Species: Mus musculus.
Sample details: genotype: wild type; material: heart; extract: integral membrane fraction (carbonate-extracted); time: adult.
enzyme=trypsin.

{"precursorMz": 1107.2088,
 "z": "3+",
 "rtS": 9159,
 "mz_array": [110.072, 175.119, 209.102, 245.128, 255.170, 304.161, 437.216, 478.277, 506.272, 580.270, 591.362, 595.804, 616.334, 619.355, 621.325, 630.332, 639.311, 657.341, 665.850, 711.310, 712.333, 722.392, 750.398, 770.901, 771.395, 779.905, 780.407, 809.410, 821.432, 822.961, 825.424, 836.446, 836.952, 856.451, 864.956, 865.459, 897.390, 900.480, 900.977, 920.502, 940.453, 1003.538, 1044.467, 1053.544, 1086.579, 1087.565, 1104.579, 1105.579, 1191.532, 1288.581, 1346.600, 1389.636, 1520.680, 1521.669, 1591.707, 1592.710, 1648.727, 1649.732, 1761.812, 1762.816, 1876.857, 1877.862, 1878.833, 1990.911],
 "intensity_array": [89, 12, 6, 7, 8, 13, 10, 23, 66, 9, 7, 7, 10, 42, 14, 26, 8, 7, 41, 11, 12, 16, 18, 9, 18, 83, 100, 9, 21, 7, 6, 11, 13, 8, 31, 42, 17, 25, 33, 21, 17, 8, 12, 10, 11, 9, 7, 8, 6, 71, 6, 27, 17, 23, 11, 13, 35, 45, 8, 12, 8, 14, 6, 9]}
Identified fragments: 175.119 y1, 304.161 y2, 580.270 y4, 711.310 y5, 897.390 y6, 1044.467 y7, 1191.532 y8, 1288.581 y9, 1389.636 y10, 1520.680 y11, 1591.707 y12, 1648.727 y13, 1761.812 y14, 1876.857 y15, 255.170 b2, 506.272 b4, 619.355 b5, 750.398 b6, 821.432 b7, 920.502 b8, 630.332 b11 2+, 665.850 b12 2+, 722.392 b13 2+, 779.905 b14 2+, 836.446 b15 2+, 864.956 b16 2+, 900.480 b17 2+, 245.128 b4-NH3 2+, 1003.538 b9-H2O, 1104.579 b10-H2O, 1105.579 b10-NH3, 621.325 b11-H2O 2+, 657.341 b12-NH3 2+, 770.901 b14-H2O 2+, 771.395 b14-NH3 2+, 856.451 b16-NH3 2+, 478.277 a4, 591.362 a5, 209.102 int HA, 437.216 int HALD, 110.072 H immonium, 780.407 b14 2+ isotope, 836.952 b15 2+ isotope, 865.459 b16 2+ isotope, 900.977 b17 2+ isotope, 1592.710 y12 isotope, 1649.732 y13 isotope, 1762.816 y14 isotope, 1877.862 y15 isotope
Interpretation: [+27.9949]-ILNHIMAVTTHALDIGAMTPFFWMFEER [0.90]
PTMs: formylation on the N-terminus
Calculated monoisotopic mass: 3318.6028 Da
Intensity explained: 89%
Cleavages seen: 22 of 27
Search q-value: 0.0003
Taxon: Mus musculus
Residues whose order the peaks leave open: I1-L2, N3-H4, T9-H11, F25-E26